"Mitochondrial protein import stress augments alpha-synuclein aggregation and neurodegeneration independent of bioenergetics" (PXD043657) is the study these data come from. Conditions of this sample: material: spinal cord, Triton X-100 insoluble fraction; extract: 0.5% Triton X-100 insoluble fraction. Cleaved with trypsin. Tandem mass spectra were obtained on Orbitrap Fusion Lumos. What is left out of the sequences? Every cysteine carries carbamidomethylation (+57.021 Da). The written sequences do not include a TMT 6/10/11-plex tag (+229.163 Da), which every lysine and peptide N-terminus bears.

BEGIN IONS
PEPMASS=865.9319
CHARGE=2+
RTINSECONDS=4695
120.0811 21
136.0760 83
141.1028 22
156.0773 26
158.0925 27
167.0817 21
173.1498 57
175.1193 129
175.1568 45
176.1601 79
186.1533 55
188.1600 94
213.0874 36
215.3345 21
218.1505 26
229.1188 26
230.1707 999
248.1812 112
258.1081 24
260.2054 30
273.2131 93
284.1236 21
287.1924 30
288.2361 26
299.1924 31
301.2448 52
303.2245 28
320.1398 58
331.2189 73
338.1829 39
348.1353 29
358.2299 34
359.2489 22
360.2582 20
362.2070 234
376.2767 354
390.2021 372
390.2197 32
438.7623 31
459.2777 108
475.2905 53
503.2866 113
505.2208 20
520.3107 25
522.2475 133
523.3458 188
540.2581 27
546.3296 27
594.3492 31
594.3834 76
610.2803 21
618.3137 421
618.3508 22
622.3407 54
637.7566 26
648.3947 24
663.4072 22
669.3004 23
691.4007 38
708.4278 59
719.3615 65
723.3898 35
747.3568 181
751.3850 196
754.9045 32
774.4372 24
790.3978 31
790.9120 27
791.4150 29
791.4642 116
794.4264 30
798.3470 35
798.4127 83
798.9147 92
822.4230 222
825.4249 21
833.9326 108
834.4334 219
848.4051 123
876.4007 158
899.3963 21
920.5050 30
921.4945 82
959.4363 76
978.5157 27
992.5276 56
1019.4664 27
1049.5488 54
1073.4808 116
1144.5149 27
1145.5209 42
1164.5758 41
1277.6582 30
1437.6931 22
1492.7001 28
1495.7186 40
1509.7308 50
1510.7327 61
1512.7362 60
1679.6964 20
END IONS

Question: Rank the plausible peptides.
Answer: CLDEEM(+15.99)NAFK
Match confidence: 99%
Also possible: none in contention

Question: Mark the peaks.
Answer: 120.0811 [immonium F], 230.1707 [cleaved tag], 359.2489 [y1-NH3], 362.2070 [a1], 376.2767 [y1], 390.2021 [b1], 475.2905 [a2], 503.2866 [b2], 523.3458 [y2], 594.3834 [y3], 618.3137 [b3], 691.4007 [y4-NH3], 708.4278 [y4], 719.3615 [a4], 747.3568 [b4], 791.4642 [y5-CH4SO], 833.9326 [parent-CH4SO²⁺], 848.4051 [a5], 876.4007 [b5], 920.5050 [y6-CH4SO], 959.4363 [b6-CH4SO], 1049.5488 [y7-CH4SO], 1073.4808 [b7-CH4SO], 1144.5149 [b8-CH4SO], 1164.5758 [y8-CH4SO], 1277.6582 [y9-CH4SO]